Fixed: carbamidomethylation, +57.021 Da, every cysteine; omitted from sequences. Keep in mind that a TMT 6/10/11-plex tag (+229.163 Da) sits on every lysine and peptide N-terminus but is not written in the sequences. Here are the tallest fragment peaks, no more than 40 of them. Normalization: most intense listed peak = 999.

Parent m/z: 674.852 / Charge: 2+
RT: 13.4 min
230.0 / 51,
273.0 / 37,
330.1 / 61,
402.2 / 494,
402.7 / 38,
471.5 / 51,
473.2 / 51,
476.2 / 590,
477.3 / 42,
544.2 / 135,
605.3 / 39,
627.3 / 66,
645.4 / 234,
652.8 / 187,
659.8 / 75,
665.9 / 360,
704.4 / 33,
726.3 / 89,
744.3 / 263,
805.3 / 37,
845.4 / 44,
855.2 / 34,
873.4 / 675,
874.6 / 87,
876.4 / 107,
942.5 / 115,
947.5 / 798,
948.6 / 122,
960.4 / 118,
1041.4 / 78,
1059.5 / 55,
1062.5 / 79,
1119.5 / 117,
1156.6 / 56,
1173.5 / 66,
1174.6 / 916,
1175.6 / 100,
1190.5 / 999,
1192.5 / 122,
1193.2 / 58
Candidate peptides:
  GDAATVESVDR (high)
Explained intensity: 76% | Backbone bonds with an ion: 10 of 10 | Source protein: Hydrogenase-1 large chain (hyaB, P0ACD8) | Location: 423-433 | Neutral mass: 1347.689 Da | Residues whose order the peaks leave open: none
Assignments: b(10) at 1174.6; y(9) at 947.5; b(7) at 873.4; y(4) at 476.2; b(2) at 402.2; precursor-H2O 2+ at 665.9; b(6) at 744.3; b(5) at 645.4; b(4) at 544.2; y(9) isotope at 948.6; b(8) at 960.4; b(8)-H2O at 942.5; y(8) at 876.4; b(10) isotope at 1175.6; b(6)-H2O at 726.3; b(7) isotope at 874.6; y(10) at 1062.5; b(9)-H2O at 1041.4; b(5)-H2O at 627.3; b(10)-H2O at 1156.6; b(9) at 1059.5; b(3) at 473.2; a(7) at 845.4; y(4) isotope at 477.3; y(5) at 605.3; y(7) at 805.3; y(2)-NH3 at 273.0; y(6) at 704.4

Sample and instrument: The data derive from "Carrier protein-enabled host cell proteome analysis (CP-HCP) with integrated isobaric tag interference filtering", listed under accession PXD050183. The sample under study is from Escherichia coli. Experimental condition: strain: DH5-alpha; material: cell lysate digest; medium: LB broth. The enzyme used for digestion was trypsin. The measurements used Orbitrap Fusion as the mass spectrometer and CID for fragmentation. Fragment m/z values are accurate only to about 0.5.